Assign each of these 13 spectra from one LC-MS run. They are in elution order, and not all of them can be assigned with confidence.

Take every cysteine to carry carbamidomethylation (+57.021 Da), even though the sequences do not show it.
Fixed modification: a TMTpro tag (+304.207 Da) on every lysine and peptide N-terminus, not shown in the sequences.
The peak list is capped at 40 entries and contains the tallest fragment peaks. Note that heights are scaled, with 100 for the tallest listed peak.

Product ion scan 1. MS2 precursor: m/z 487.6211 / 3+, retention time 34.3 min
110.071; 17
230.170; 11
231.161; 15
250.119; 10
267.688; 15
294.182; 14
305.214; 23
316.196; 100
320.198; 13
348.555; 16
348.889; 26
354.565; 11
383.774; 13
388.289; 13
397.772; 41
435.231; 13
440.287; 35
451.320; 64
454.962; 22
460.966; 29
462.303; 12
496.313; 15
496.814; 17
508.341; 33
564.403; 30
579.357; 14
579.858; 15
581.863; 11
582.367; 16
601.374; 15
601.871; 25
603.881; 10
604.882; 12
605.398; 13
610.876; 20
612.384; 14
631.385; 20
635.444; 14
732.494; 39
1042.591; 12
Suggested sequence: RTS(+79.97)PALK (95%)
Elemental formula: C49[13C]14H112N13[15N]4O19P | From protein: Centrosomal protein of 170 kDa (CEP170, Q5SW79) | Location: 1258-1264 | Taxon: Homo sapiens | Measured neutral mass: 1459.841 Da
Ions assigned:
ion	m/z
b1^2+	231.161
intact tag	305.214
b3-H3PO4^2+	316.196
y1	451.320
precursor-H3PO4^3+	454.962
y2	564.403
b3-H3PO4	631.385
y3	635.444
y4	732.494

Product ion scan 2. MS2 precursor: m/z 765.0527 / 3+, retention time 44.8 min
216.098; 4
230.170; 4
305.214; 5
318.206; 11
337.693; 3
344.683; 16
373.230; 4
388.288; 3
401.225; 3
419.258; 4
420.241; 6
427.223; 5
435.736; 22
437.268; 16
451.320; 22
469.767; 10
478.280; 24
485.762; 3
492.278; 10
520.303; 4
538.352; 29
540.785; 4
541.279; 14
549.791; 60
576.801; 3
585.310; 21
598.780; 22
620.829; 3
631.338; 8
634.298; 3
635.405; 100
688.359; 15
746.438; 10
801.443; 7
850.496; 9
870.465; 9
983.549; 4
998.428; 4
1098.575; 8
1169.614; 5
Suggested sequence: EDRSDGSAPSTSTASSK with an M+2 precursor (80%)
Measured neutral mass: 2292.136 Da (M+2 peak)
Ions assigned:
ion	m/z
b3-NH3^2+	344.683
y9-NH3^2+	576.801
y9^2+	585.310
y10^2+	620.829
y9	1169.614

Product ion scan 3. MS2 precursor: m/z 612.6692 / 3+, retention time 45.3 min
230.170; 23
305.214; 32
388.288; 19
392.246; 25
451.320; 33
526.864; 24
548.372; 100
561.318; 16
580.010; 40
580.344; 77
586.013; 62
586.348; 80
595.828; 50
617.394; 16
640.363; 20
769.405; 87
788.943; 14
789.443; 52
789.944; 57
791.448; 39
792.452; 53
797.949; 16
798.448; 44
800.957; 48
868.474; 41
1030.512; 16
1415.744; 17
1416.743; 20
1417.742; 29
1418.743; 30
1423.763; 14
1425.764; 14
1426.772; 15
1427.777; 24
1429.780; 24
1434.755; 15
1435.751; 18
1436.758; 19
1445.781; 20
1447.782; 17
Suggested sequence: SFTEVPRS(+79.97)PK (99%)
Elemental formula: C67[13C]14H133N16[15N]4O25P | From protein: Supervillin (SVIL, O95425) | Location: 238-247 | Taxon: Homo sapiens | Measured neutral mass: 1834.986 Da
Ions assigned:
ion	m/z
intact tag	305.214
b1	392.246
y1	451.320
y2	548.372
b7^2+	561.318
precursor-H3PO4^3+	580.010
precursor-H3PO4^3+ isotope	580.344
b8-H3PO4^2+	595.828
y3-H3PO4	617.394
b3	640.363
b4	769.405
b5	868.474

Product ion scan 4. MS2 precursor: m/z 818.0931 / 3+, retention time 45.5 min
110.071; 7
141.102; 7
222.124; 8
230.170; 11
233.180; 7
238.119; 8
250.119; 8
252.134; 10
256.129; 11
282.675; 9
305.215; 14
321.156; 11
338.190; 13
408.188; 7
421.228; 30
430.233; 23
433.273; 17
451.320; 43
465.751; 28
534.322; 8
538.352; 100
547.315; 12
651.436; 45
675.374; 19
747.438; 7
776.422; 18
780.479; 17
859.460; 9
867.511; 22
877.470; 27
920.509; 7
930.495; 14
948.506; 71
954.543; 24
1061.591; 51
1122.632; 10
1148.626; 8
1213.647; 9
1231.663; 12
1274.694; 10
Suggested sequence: QNQTTAIST(+79.97)PASSEISK with an M+1 precursor (95%)
Elemental formula: C88[13C]14H174N23[15N]4O39P | From protein: E3 SUMO-protein ligase RanBP2 (RANBP2, P49792) | Location: 1753-1769 | Taxon: Homo sapiens | Measured neutral mass: 2451.257 Da (M+1 peak)
Ions assigned:
ion	m/z
internal PAS-H2O	238.119
internal PAS	256.129
intact tag	305.215
b1	433.273
y1	451.320
y2	538.352
b2	547.315
y3	651.436
b3	675.374
b4	776.422
y4	780.479
b5-H2O	859.460
y5	867.511
b5	877.470
a6	920.509
b6-H2O	930.495
b6	948.506
y6	954.543
b7	1061.591
y8	1122.632
b8	1148.626
b9-H3PO4	1231.663

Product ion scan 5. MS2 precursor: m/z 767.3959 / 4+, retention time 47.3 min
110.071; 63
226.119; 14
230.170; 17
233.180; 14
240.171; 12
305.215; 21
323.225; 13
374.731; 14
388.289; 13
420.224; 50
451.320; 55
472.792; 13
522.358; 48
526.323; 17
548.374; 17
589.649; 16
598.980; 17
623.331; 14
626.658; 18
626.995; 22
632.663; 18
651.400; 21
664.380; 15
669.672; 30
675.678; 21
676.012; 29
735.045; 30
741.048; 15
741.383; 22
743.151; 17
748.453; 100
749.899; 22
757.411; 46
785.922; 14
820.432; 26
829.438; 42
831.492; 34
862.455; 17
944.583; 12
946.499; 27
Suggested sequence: GEAGKFEAN(+0.98)GS(+79.97)HTEITPEAK (85%)
Elemental formula: C112[13C]21H212N27[15N]6O46P | From protein: Ankyrin-3 (ANK3, Q12955) | Location: 4243-4262 | Taxon: Homo sapiens | Measured neutral mass: 3065.554 Da
Ions assigned:
ion	m/z
Imm-H	110.071
intact tag	305.215
y4^2+	374.731
y1	451.320
y6-H2O^2+	472.792
y2	522.358
b5^2+	526.323
y3	651.400
b7^2+	664.380
y4	748.453
b9^2+	757.411
b10^2+	785.922
b11-H3PO4^2+	820.432
y5-H2O	831.492
y6-H2O	944.583

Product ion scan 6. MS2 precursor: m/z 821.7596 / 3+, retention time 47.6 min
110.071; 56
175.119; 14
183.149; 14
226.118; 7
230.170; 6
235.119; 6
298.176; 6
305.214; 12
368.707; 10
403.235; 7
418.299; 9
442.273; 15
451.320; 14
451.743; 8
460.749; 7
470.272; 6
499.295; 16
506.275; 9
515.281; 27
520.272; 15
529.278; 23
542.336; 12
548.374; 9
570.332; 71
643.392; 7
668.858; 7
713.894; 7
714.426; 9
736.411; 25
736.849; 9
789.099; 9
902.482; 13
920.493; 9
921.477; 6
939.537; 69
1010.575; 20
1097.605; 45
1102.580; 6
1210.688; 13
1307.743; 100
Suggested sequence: HGAPS(+79.97)PSHPISAPQAAAAAALR with an M+1 precursor (98%)
Elemental formula: C98[13C]7H170N31[15N]2O33P | From protein: Nuclear pore complex protein Nup214 (NUP214, P35658) | Location: 1077-1098 | Taxon: Homo sapiens | Measured neutral mass: 2462.257 Da (M+1 peak)
Ions assigned:
ion	m/z
Imm-H	110.071
y1	175.119
internal PQ	226.118
internal HP	235.119
internal PIS	298.176
intact tag	305.214
b5-H3PO4^2+	368.707
b1	442.273
b7-H3PO4^2+	460.749
y10^2+	470.272
b2	499.295
b8-H3PO4^2+	529.278
a3	542.336
b3	570.332
y7	643.392
y15-H2O^2+	713.894
y8	714.426
b5-H3PO4	736.411
b7-H3PO4	920.493
y10	939.537
y11	1010.575
y12	1097.605
y13	1210.688
y14	1307.743

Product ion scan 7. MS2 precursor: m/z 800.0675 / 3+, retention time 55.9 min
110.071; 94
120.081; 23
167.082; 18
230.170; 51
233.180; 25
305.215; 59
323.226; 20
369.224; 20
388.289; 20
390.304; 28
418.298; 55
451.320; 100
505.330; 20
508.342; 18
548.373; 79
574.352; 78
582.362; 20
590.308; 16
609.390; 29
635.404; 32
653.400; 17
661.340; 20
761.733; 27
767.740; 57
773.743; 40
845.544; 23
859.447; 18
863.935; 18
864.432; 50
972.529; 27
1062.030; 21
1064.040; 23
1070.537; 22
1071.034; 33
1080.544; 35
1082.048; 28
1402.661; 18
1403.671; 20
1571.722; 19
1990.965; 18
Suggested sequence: ISS(+79.97)PARPCSFEEAMK (99%)
Elemental formula: C88[13C]14H167N22[15N]4O33PS2 | From protein: Nuclear factor of activated T-cells 5 (NFAT5, O94916) | Location: 559-573 | Taxon: Homo sapiens | Measured neutral mass: 2397.181 Da
Ions assigned:
ion	m/z
Imm-F	120.081
intact tag	305.215
a1	390.304
b1	418.298
y1	451.320
b2	505.330
b3-H3PO4	574.352
y2	582.362
y3	653.400
y12^2+	863.935
y9	1402.661
y9 isotope	1403.671

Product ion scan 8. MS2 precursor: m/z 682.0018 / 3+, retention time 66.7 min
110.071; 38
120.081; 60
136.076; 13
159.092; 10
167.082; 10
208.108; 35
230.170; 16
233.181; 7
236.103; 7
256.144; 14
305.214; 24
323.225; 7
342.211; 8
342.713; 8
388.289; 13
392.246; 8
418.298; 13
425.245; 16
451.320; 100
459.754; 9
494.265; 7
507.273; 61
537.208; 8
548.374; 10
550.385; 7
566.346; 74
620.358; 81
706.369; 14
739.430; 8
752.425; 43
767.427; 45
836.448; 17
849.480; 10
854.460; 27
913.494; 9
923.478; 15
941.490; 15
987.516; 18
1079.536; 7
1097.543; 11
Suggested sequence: SDLFSSSS(+79.97)PWDK (95%)
Elemental formula: C76[13C]14H137N16[15N]4O31P | Measured neutral mass: 2042.984 Da
Ions assigned:
ion	m/z
Imm-F	120.081
Imm-W	159.092
intact tag	305.214
b1	392.246
y4^2+	425.245
y1	451.320
y5-H3PO4^2+	459.754
b2	507.273
y2	566.346
b3	620.358
a4	739.430
y3	752.425
b4	767.427
b5-H2O	836.448
y4	849.480
b5	854.460
a6	913.494
b6-H2O	923.478
b6	941.490
b8-H3PO4	1097.543

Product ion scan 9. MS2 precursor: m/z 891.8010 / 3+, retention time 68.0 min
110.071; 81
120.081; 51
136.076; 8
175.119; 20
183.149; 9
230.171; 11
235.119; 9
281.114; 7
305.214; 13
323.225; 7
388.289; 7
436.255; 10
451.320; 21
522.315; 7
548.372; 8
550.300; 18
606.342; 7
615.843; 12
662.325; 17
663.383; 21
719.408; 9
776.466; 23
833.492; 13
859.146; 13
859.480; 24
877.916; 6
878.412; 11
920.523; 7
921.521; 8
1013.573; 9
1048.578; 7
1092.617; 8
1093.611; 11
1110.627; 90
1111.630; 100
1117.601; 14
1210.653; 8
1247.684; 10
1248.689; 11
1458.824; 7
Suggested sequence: MNILGSQS(+79.97)PLHPSTLSTVIHR with an M+1 precursor (99%)
Elemental formula: C107[13C]7H192N31[15N]2O36PS | From protein: Growth factor receptor-bound protein 10 (GRB10, Q13322) | Location: 469-489 | Taxon: Homo sapiens | Measured neutral mass: 2672.381 Da (M+1 peak)
Ions assigned:
ion	m/z
Imm-H	110.071
y1	175.119
internal HP	235.119
intact tag	305.214
b1	436.255
b2	550.300
b3	663.383
b4	776.466
b5	833.492
b6	920.523
b6 isotope	921.521
y9	1013.573
b7	1048.578
y10-H2O	1092.617
y10-NH3	1093.611
y10	1110.627
y10 isotope	1111.630
b8-H3PO4	1117.601
y11	1247.684
y11 isotope	1248.689

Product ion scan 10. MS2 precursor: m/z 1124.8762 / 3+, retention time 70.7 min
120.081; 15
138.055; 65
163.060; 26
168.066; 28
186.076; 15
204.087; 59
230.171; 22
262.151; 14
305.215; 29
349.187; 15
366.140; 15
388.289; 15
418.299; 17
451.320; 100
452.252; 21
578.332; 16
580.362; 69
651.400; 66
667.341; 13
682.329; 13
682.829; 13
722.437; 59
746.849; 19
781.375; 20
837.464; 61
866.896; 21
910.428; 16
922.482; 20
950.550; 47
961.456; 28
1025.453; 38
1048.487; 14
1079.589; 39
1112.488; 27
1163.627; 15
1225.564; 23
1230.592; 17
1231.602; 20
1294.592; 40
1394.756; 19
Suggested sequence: M(+15.99)TNNEDSLS(+79.97)PTSSTLSNLELDAAEK with an M+1 precursor (75%); or M(+15.99)TNNEDSLSPTSSTLS(+79.97)NLELDAAEK with an M+1 precursor (5%)
Positional isomers that this scan does not fully resolve.
From protein: Myocardin-related transcription factor B (MRTFB, Q9ULH7) | Location: 535-559 | Taxon: Homo sapiens | Measured neutral mass: 3371.607 Da (M+1 peak)
Ions assigned (first sequence):
ion	m/z
intact tag	305.215
y1	451.320
b1	452.252
y2	580.362
y3	651.400
b3	667.341
y4	722.437
b4	781.375
y5	837.464
b5	910.428
y6	950.550
b6-CH4SO	961.456
b6	1025.453
b7-CH4SO	1048.487
y7	1079.589
b7	1112.488
b8	1225.564
y20^2+	1231.602
b9-H3PO4	1294.592

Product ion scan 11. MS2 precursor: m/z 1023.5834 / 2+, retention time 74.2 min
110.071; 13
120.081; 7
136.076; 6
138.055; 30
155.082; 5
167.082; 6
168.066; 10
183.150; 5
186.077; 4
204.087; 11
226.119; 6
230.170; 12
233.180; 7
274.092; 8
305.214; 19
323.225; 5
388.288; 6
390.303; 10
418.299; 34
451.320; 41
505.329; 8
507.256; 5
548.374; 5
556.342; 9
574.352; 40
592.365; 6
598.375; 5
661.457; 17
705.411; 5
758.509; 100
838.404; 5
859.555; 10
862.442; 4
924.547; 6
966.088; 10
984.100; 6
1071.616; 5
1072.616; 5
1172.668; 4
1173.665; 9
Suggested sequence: LSS(+79.97)PSLAFTPPIK (80%); or LSSPS(+79.97)LAFTPPIK (20%)
Positional isomers that this scan does not fully resolve.
From protein: Nucleoporin NUP35 (NUP35, Q8NFH5) | Location: 257-269 | Taxon: Homo sapiens | Measured neutral mass: 2045.152 Da
Ions assigned (first sequence):
ion	m/z
Imm-F	120.081
intact tag	305.214
a1	390.303
b1	418.299
y1	451.320
b2	505.329
b3-H3PO4	574.352
y3	661.457
y4	758.509
b5-H2O	838.404
y5	859.555

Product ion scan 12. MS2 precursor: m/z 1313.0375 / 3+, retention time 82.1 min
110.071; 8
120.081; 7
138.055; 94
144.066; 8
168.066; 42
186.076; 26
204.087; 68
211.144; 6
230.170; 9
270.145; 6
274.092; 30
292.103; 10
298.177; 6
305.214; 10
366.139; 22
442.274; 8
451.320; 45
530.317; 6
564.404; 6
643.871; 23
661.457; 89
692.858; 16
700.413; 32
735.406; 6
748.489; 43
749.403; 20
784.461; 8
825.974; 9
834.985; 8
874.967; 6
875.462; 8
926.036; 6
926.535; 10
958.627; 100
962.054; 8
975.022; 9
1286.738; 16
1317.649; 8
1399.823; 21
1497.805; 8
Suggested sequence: HKS(+79.97)DVEIPATVTAFSFEDDTVPLSPLK with an M+1 precursor (90%)
Elemental formula: C157[13C]21H283N34[15N]6O56P | From protein: Gamma-adducin (ADD3, Q9UEY8) | Location: 400-426 | Taxon: Homo sapiens | Measured neutral mass: 3936.091 Da (M+1 peak)
Ions assigned:
ion	m/z
Imm-H	110.071
Imm-F	120.081
internal IP	211.144
internal PAT	270.145
internal TVP	298.177
intact tag	305.214
b1	442.274
y1	451.320
y2	564.404
b6-H3PO4^2+	643.871
y3	661.457
b6^2+	692.858
b7-H3PO4^2+	700.413
y4	748.489
b7^2+	749.403
b9-H3PO4^2+	784.461
b10-H3PO4^2+	834.985
b10-H2O^2+	874.967
b10-NH3^2+	875.462
y6	958.627
b12-H2O^2+	975.022
b6-H3PO4	1286.738
b7-H3PO4	1399.823
b7	1497.805

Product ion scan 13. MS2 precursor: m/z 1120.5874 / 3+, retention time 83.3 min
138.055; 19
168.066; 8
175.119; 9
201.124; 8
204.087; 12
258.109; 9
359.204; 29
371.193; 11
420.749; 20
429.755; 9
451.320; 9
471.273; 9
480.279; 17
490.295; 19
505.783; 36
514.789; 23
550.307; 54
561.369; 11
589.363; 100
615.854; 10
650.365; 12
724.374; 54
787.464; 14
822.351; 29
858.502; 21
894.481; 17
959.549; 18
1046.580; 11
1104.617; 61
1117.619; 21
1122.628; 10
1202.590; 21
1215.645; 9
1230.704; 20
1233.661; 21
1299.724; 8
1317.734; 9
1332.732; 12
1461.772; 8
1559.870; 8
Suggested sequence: GQVPTATSALSLELQEVEPLGLPQAS(+79.97)PSR (98%)
Elemental formula: C137[13C]7H241N36[15N]2O51P | From protein: Enhancer of mRNA-decapping protein 4 (EDC4, Q6P2E9) | Location: 698-726 | Taxon: Homo sapiens | Measured neutral mass: 3358.740 Da
Ions assigned:
ion	m/z
y1	175.119
internal LS	201.124
internal QE	258.109
y3	359.204
internal ELQ	371.193
b2	490.295
a3	561.369
b3	589.363
y7-H3PO4	724.374
b5	787.464
y7	822.351
b6	858.502
y9-H3PO4	894.481
b7	959.549
b8	1046.580
y11-H3PO4	1104.617
b9	1117.619
y11	1202.590
b10	1230.704
y12-H3PO4	1233.661
b11-H2O	1299.724
b11	1317.734
y13-H3PO4	1332.732
y14-H3PO4	1461.772
b13	1559.870

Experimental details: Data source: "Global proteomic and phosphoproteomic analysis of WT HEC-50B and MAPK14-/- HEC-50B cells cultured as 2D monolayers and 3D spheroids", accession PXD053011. Source species: Homo sapiens. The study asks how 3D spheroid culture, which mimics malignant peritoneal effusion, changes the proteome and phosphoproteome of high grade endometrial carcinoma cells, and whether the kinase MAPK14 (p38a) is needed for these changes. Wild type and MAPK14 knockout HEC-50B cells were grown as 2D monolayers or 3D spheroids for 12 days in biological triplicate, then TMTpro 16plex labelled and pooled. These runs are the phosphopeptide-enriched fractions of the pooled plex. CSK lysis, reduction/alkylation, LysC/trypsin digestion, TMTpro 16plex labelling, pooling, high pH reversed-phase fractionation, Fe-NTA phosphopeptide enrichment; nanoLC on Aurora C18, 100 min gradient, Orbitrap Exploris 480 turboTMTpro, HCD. Sample details: strain: HEC-50B; material: cells; time: 12 days culture; extract: phosphopeptides (Fe-NTA enrichment); mixed conditions: wild type and MAPK14 knockout, 2D monolayer and 3D spheroid; fraction: 2. Protease for the digest: trypsin. Recorded with HCD fragmentation (instrument: Orbitrap Exploris 480).